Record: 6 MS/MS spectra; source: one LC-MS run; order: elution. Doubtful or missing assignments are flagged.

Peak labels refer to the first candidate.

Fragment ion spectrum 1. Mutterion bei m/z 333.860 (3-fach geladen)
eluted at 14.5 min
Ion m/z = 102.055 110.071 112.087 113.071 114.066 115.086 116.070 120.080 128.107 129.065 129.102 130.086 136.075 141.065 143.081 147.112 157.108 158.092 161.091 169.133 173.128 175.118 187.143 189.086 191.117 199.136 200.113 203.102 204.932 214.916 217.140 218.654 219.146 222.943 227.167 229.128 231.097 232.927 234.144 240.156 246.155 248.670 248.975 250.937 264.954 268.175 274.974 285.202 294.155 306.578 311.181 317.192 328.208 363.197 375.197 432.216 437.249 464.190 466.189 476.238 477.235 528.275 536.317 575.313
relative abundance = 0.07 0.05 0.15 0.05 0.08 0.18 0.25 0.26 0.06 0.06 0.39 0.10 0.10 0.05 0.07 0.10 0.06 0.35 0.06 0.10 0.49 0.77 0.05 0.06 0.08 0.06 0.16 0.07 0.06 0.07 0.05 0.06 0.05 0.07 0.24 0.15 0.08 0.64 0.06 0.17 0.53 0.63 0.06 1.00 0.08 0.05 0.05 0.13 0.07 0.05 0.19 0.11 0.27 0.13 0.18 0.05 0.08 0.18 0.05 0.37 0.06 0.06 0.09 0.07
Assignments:
175.118 → y(1)
246.155 → y(2)
375.197 → y(3)
575.313 → y(5)
200.113 → b(1)
328.208 → b(2)
157.108 → y(1)-H2O
158.092 → y(1)-NH3
229.128 → y(2)-NH3
311.181 → b(2)-NH3
102.055 → immonium E
112.087 → immonium R-NH3
ID: (+43.01)-RKPVTEAR
Certainty: 80%
Other possibilities: RK(+43.01)PVTEAR, probability 5%
Too few site-determining ions to place the modification firmly.

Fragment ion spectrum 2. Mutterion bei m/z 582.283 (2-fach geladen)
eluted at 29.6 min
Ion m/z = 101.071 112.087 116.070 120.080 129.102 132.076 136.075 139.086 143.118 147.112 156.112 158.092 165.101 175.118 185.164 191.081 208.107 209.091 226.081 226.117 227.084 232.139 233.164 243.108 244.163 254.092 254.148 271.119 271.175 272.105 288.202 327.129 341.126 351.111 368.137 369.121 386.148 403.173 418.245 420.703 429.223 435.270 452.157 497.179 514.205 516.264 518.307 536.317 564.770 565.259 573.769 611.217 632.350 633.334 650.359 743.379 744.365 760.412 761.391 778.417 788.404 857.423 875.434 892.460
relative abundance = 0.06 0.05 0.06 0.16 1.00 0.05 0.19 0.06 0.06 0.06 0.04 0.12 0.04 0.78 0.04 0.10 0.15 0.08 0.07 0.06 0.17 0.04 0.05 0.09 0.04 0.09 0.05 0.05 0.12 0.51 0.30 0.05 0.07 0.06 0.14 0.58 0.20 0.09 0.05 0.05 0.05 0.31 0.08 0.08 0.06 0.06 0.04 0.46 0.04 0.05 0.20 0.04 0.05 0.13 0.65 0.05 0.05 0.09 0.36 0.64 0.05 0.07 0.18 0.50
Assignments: no ion series assigned
ID: unknown

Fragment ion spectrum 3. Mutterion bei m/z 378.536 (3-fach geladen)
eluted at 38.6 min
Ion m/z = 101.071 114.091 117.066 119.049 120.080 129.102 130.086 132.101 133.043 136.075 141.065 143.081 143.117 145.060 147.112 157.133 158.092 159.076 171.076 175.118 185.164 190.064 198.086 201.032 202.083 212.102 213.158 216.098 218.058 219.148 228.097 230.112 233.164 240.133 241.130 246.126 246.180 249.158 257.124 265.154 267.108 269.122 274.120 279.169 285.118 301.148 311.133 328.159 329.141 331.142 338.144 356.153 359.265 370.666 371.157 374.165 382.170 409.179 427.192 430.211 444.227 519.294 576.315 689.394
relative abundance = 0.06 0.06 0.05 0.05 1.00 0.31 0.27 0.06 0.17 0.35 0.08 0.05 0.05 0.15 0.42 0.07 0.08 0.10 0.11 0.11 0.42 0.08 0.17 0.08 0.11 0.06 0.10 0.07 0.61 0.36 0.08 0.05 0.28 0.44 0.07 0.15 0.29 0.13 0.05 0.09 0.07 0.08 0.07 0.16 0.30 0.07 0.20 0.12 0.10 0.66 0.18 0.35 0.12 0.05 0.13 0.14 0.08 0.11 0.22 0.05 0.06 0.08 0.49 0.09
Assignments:
147.112 → y(1)
246.180 → y(2)
359.265 → y(3)
519.294 → y(4)
576.315 → y(5)
689.394 → y(6)
145.060 → b(2)
202.083 → b(3)
374.165 → b(5)
129.102 → y(1)-H2O
130.086 → y(1)-NH3
285.118 → b(4)-H2O
356.153 → b(5)-H2O
427.192 → b(6)-H2O
117.066 → a(2)
198.086 → int(GGT-H2O)
212.102 → int(GTA-H2O)
216.098 → int(GGT)
230.112 → int(GTA)
301.148 → int(GTAA)
331.142 → int(LGC(+57.02))
430.211 → int(GC(+57.02)LV)
444.227 → int(LGC(+57.02)L)
133.043 → immonium C(cam)
ID: SGGTAALGC(+57.02)LVK
Certainty: 99%
PTMs: carbamidomethylation on C9

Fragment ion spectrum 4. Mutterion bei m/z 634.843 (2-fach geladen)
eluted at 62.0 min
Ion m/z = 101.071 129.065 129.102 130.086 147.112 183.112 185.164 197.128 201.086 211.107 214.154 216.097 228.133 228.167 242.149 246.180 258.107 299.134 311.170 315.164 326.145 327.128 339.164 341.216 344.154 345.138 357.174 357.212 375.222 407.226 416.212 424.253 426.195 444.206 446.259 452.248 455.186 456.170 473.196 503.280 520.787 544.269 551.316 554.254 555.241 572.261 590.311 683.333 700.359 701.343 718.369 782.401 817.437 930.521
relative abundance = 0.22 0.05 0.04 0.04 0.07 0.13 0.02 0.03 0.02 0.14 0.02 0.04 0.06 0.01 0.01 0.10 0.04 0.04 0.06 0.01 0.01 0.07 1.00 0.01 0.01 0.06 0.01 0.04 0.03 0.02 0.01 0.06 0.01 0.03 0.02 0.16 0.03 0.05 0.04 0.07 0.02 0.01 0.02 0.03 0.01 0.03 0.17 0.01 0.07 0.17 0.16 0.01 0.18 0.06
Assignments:
147.112 → y(1)
375.222 → y(3)
129.065 → b(1)
216.097 → b(2)
344.154 → b(3)
129.102 → y(1)-H2O
130.086 → y(1)-NH3
357.212 → y(3)-H2O
326.145 → b(3)-H2O
327.128 → b(3)-NH3
101.071 → a(1)
ID: (+57.02)-ASQTPGPVVDLK
Certainty: 40%

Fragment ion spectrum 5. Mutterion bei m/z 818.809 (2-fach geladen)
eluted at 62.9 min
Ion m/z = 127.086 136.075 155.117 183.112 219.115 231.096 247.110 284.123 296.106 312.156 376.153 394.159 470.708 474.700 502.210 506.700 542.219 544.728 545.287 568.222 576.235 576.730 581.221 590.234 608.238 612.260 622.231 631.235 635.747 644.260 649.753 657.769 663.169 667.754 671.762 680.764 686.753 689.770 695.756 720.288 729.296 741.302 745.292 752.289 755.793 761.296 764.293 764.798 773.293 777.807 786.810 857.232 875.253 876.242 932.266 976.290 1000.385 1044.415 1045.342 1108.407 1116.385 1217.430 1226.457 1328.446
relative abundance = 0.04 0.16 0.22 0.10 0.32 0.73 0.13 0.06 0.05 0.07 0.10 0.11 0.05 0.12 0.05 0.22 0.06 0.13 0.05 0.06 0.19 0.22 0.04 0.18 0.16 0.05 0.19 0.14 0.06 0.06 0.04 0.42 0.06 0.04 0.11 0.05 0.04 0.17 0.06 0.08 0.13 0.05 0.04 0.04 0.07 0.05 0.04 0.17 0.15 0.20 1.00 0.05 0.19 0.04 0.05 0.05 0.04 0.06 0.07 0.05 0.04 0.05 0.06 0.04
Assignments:
231.096 → y(2)
394.159 → y(3)
875.253 → y(7)
976.290 → y(8)
247.110 → b(2)
376.153 → b(3)
857.232 → y(7)-H2O
183.112 → b(2)-CH4SO
312.156 → b(3)-CH4SO
219.115 → a(2)
786.810 → prec-CH4SO^2+
136.075 → immonium Y
ID: M(+15.99)VETALTPDAC(+57.02)YPD plus a calcium ion in place of two protons (+37.947 Da), site not determined
Certainty: 40%

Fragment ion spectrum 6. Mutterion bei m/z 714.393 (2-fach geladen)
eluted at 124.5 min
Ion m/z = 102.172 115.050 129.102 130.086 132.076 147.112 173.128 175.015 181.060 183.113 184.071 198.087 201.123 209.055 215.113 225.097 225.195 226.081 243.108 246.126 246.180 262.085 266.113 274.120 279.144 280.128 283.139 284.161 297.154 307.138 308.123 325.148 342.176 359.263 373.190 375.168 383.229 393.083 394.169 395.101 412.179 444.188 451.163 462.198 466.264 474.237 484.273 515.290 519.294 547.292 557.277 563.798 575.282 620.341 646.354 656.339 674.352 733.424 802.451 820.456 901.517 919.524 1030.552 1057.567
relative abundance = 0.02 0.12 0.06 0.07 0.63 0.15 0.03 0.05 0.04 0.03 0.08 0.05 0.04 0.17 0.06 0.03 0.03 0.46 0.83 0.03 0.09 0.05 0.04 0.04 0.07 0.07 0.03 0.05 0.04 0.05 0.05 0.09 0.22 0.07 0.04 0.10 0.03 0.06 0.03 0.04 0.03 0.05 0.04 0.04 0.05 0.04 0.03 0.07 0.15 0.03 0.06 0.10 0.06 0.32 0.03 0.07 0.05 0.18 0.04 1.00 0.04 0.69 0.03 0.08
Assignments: no ion series assigned
ID: unassigned

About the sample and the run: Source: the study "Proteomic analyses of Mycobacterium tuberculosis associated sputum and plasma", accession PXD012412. Organisms in this study: Mycobacterium tuberculosis and Homo sapiens. Sample details: extract: FASP tryptic digest. Proteolytic enzyme: trypsin. Precursors were fragmented using HCD; instrument: Q Exactive.